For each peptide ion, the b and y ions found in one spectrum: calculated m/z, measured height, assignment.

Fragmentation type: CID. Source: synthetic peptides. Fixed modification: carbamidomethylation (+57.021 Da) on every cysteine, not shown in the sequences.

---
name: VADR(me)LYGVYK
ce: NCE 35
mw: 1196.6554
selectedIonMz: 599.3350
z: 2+
ms2:
- [286.140, 3.0, "b3"]
- [310.176, 31.0, "y2"]
- [371.710, 3.0, "y6^2"]
- [409.245, 5.0, "y3"]
- [444.751, 2.0, "b8^2"]
- [456.257, 40.0, "b4"]
- [466.266, 8.0, "y4"]
- [514.282, 8.0, "y8^2"]
- [526.282, 8.0, "b9^2"]
- [549.801, 7.0, "y9^2"]
- [569.341, 12.0, "b5"]
- [629.329, 5.0, "y5"]
- [732.404, 10.0, "b6"]
- [742.413, 6.0, "y6"]
- [789.425, 14.0, "b7"]
- [888.494, 100.0, "b8"]
- [912.530, 1.0, "y7"]
- [1027.557, 2.0, "y8"]
- [1051.557, 54.0, "b9"]

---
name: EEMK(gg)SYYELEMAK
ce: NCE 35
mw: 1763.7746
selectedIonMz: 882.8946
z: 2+
ms2:
- [349.190, 14.0, "y3"]
- [390.133, 1.0, "b3"]
- [478.233, 14.0, "y4"]
- [591.317, 19.0, "y5"]
- [632.271, 6.0, "b4"]
- [644.282, 1.0, "b9^2"]
- [688.332, 23.0, "y10^2"]
- [719.303, 3.0, "b5"]
- [720.360, 22.0, "y6"]
- [753.852, 61.0, "y11^2"]
- [809.842, 4.0, "b12^2"]
- [818.373, 4.0, "y12^2"]
- [883.423, 2.0, "y7"]
- [1045.430, 4.0, "b7"]
- [1046.486, 34.0, "y8"]
- [1133.518, 100.0, "y9"]
- [1174.472, 3.0, "b8"]
- [1287.556, 4.0, "b9"]
- [1375.656, 9.0, "y10"]
- [1416.599, 4.0, "b10"]
- [1506.697, 1.0, "y11"]
- [1547.639, 2.0, "b11"]
- [1618.676, 3.0, "b12"]

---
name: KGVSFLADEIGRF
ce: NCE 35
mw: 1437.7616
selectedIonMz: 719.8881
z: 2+
ms2:
- [285.192, 6.0, "b3"]
- [322.187, 3.0, "y2"]
- [372.224, 4.0, "b4"]
- [379.209, 11.0, "y3"]
- [474.245, 4.0, "b9^2"]
- [492.293, 35.0, "y4"]
- [519.293, 14.0, "b5"]
- [530.787, 2.0, "b10^2"]
- [534.280, 3.0, "y9^2"]
- [559.298, 2.0, "b11^2"]
- [577.796, 3.0, "y10^2"]
- [621.336, 66.0, "y5"]
- [627.330, 14.0, "y11^2"]
- [632.377, 27.0, "b6"]
- [637.349, 100.0, "b12^2"]
- [655.841, 4.0, "y12^2"]
- [703.414, 16.0, "b7"]
- [736.362, 26.0, "y6"]
- [807.400, 74.0, "y7"]
- [818.441, 44.0, "b8"]
- [920.484, 57.0, "y8"]
- [947.483, 21.0, "b9"]
- [1060.567, 12.0, "b10"]
- [1067.552, 27.0, "y9"]
- [1117.589, 4.0, "b11"]
- [1154.584, 49.0, "y10"]
- [1253.652, 13.0, "y11"]
- [1273.690, 3.0, "b12"]
- [1310.674, 50.0, "y12"]

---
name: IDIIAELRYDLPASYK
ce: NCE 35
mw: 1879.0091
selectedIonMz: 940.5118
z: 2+
ms2:
- [310.176, 5.0, "y2"]
- [342.202, 4.0, "b3"]
- [397.208, 16.0, "y3"]
- [455.286, 2.0, "b4"]
- [468.245, 7.0, "y4"]
- [478.740, 3.0, "y8^2"]
- [526.324, 5.0, "b5"]
- [544.311, 2.0, "b9^2"]
- [556.790, 1.0, "y9^2"]
- [565.298, 34.0, "y5"]
- [613.332, 3.0, "y10^2"]
- [655.366, 4.0, "b6"]
- [658.366, 2.0, "b11^2"]
- [677.854, 3.0, "y11^2"]
- [678.382, 45.0, "y6"]
- [706.893, 2.0, "b12^2"]
- [713.372, 6.0, "y12^2"]
- [742.411, 3.0, "b13^2"]
- [768.450, 11.0, "b7"]
- [769.914, 6.0, "y13^2"]
- [785.927, 3.0, "b14^2"]
- [793.409, 8.0, "y7"]
- [826.456, 81.0, "y14^2"]
- [867.459, 7.0, "b15^2"]
- [883.970, 10.0, "y15^2"]
- [924.551, 18.0, "b8"]
- [956.472, 6.0, "y8"]
- [1087.615, 9.0, "b9"]
- [1112.573, 7.0, "y9"]
- [1202.642, 100.0, "b10"]
- [1225.658, 10.0, "y10"]
- [1315.726, 77.0, "b11"]
- [1354.700, 5.0, "y11"]
- [1412.778, 3.0, "b12"]
- [1425.737, 11.0, "y12"]
- [1483.816, 14.0, "b13"]
- [1538.821, 3.0, "y13"]
- [1570.848, 10.0, "b14"]
- [1733.911, 12.0, "b15"]

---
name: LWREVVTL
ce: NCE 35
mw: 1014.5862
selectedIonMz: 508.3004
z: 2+
ms2:
- [233.150, 55.0, "y2"]
- [300.171, 5.0, "b2"]
- [332.218, 10.0, "y3"]
- [342.695, 2.0, "b5^2"]
- [392.229, 3.0, "b6^2"]
- [431.286, 1.0, "y4"]
- [442.753, 75.0, "b7^2"]
- [451.758, 11.0, "y7^2"]
- [456.272, 6.0, "b3"]
- [560.329, 2.0, "y5"]
- [585.314, 3.0, "b4"]
- [684.383, 27.0, "b5"]
- [716.430, 11.0, "y6"]
- [783.451, 100.0, "b6"]
- [884.499, 34.0, "b7"]
- [902.509, 3.0, "y7"]

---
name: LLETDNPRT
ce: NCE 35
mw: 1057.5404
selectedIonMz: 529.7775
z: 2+
ms2:
- [227.175, 38.0, "b2"]
- [276.167, 2.0, "y2"]
- [356.218, 13.0, "b3"]
- [373.219, 30.0, "y3"]
- [416.693, 8.0, "y7^2"]
- [457.266, 8.0, "b4"]
- [470.248, 27.0, "b8^2"]
- [473.235, 9.0, "y8^2"]
- [487.262, 24.0, "y4"]
- [572.293, 13.0, "b5"]
- [602.289, 19.0, "y5"]
- [686.336, 8.0, "b6"]
- [703.337, 49.0, "y6"]
- [783.388, 1.0, "b7"]
- [832.380, 100.0, "y7"]
- [939.489, 4.0, "b8"]
- [945.464, 3.0, "y8"]

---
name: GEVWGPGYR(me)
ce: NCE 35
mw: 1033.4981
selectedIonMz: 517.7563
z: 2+
ms2:
- [187.071, 13.0, "b2"]
- [189.135, 4.0, "y1"]
- [286.140, 34.0, "b3"]
- [352.198, 2.0, "y2"]
- [375.190, 14.0, "y6^2"]
- [409.219, 1.0, "y3"]
- [424.724, 69.0, "y7^2"]
- [472.219, 49.0, "b4"]
- [506.272, 48.0, "y4"]
- [529.241, 17.0, "b5"]
- [563.294, 100.0, "y5"]
- [683.315, 1.0, "b7"]
- [749.373, 87.0, "y6"]
- [846.378, 6.0, "b8"]
- [848.441, 8.0, "y7"]

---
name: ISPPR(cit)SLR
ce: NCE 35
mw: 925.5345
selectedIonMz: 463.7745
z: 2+
ms2:
- [201.123, 2.0, "b2"]
- [363.716, 100.0, "y6^2"]
- [407.233, 2.0, "y7^2"]
- [629.373, 1.0, "y5"]
- [726.426, 8.0, "y6"]

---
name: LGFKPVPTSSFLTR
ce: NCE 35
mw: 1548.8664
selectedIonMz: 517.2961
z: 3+
ms2:
- [171.113, 4.0, "b2"]
- [175.119, 2.0, "y1"]
- [268.663, 3.0, "y4^2"]
- [276.167, 17.0, "y2"]
- [312.179, 5.0, "y5^2"]
- [318.181, 2.0, "b3"]
- [321.702, 3.0, "b6^2"]
- [355.695, 14.0, "y6^2"]
- [370.229, 11.0, "b7^2"]
- [389.251, 48.0, "y3"]
- [420.753, 26.0, "b8^2"]
- [446.276, 100.0, "b4"]
- [454.745, 56.0, "y8^2"]
- [464.269, 11.0, "b9^2"]
- [507.785, 12.0, "b10^2"]
- [536.319, 31.0, "y4"]
- [552.806, 1.0, "y10^2"]
- [581.319, 12.0, "b11^2"]
- [616.854, 1.0, "y11^2"]
- [623.351, 29.0, "y5"]
- [637.861, 17.0, "b12^2"]
- [642.397, 83.0, "b6"]
- [688.385, 7.0, "b13^2"]
- [690.388, 6.0, "y12^2"]
- [710.383, 47.0, "y6"]
- [718.898, 6.0, "y13^2"]
- [811.431, 6.0, "y7"]
- [840.498, 7.0, "b8"]
- [927.530, 3.0, "b9"]
- [1014.562, 2.0, "b10"]

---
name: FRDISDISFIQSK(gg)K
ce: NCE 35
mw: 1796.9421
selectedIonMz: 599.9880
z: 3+
ms2:
- [302.674, 4.0, "y4^2"]
- [304.177, 1.0, "b2"]
- [310.164, 1.0, "b5^2"]
- [359.216, 21.0, "y5^2"]
- [367.677, 4.0, "b6^2"]
- [389.251, 23.0, "y2"]
- [419.204, 6.0, "b3"]
- [424.219, 11.0, "b7^2"]
- [432.751, 22.0, "y6^2"]
- [467.735, 17.0, "b8^2"]
- [476.283, 100.0, "y3"]
- [532.288, 36.0, "b4"]
- [541.269, 22.0, "b9^2"]
- [590.322, 15.0, "y9^2"]
- [604.341, 12.0, "y4"]
- [619.320, 6.0, "b5"]
- [633.838, 2.0, "y10^2"]
- [661.841, 10.0, "b11^2"]
- [690.380, 1.0, "y11^2"]
- [705.357, 5.0, "b12^2"]
- [717.425, 66.0, "y5"]
- [734.347, 38.0, "b6"]
- [747.894, 2.0, "y12^2"]
- [825.944, 2.0, "y13^2"]
- [826.426, 14.0, "b13^2"]
- [847.431, 31.0, "b7"]
- [864.494, 23.0, "y6"]
- [934.463, 25.0, "b8"]
- [951.526, 26.0, "y7"]
- [1064.610, 1.0, "y8"]
- [1081.531, 39.0, "b9"]
- [1194.615, 5.0, "b10"]

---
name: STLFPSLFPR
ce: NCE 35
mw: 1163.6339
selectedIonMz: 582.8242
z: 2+
ms2:
- [189.087, 1.0, "b2"]
- [272.172, 4.0, "y2"]
- [302.171, 11.0, "b3"]
- [358.708, 7.0, "y6^2"]
- [419.240, 8.0, "y3"]
- [432.242, 10.0, "y7^2"]
- [449.239, 36.0, "b4"]
- [488.784, 8.0, "y8^2"]
- [546.292, 2.0, "b5"]
- [619.356, 3.0, "y5"]
- [716.409, 100.0, "y6"]
- [746.408, 5.0, "b7"]
- [863.477, 22.0, "y7"]
- [893.477, 3.0, "b8"]
- [976.561, 7.0, "y8"]